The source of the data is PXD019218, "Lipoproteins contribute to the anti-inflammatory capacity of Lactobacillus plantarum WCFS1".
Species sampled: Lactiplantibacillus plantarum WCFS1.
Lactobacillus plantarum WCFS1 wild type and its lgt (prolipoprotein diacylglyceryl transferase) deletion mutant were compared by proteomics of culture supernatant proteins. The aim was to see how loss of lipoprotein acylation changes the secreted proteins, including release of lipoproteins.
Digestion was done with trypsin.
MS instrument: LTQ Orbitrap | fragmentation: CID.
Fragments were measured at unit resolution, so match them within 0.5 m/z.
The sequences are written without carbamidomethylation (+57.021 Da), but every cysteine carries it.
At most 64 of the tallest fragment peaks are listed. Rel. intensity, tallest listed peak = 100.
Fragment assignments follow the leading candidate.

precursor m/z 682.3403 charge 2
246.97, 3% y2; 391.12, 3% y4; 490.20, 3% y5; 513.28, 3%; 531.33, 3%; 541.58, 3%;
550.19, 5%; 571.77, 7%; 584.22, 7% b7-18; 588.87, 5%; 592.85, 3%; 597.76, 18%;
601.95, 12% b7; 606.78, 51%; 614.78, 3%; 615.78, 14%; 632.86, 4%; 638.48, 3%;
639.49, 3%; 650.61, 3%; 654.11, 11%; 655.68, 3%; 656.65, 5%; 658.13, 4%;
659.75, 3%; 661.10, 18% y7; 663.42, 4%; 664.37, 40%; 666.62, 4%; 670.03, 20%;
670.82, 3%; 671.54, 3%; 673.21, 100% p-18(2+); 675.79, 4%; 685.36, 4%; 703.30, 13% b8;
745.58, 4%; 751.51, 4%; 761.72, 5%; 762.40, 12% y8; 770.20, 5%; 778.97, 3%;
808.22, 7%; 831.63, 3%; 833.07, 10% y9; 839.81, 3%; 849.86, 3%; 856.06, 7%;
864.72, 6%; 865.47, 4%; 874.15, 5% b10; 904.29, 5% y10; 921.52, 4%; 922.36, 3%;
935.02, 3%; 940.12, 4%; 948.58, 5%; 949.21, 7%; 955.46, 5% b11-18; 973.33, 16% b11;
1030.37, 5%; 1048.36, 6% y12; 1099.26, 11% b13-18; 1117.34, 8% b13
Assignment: TLTGSAATGNVGSID
Match probability: 0.99
Modified residues: none; Elemental formula: C55H94N16O24; Precursor mass error: +2.5 ppm; Explained intensity: 43%; Backbone bonds with an ion: 8 of 14; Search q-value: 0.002; Source protein: Lipoprotein, FMN-binding protein (lp_1070, F9UMN8); Measured neutral mass: 1362.666 Da; Termini: one end was not made by the enzyme